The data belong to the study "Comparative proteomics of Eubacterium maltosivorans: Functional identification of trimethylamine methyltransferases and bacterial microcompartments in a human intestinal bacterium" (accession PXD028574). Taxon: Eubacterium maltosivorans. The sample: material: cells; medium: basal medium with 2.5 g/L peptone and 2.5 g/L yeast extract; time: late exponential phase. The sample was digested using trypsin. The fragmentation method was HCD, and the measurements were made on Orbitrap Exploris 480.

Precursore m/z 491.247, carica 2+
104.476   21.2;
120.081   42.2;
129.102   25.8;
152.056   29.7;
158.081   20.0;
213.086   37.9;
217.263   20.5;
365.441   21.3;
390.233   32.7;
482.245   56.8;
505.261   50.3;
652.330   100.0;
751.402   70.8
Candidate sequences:
* ETVFDKDK	99%
Calculated mass: 980.4815 Da
Cleavages seen: 4 of 7
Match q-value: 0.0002
Protein: 3-isopropylmalate dehydratase large subunit (leuC, A0A4P9C8D6)
Organism: Eubacterium maltosivorans
Order taken from the database: E1-T2, K6-K8
Interpreted peaks:
y3	390.233
y4	505.261
y5	652.330
y6	751.402
y1-H2O	129.102
b2-H2O	213.086
prec-H2O(2+)	482.245
immonium F	120.081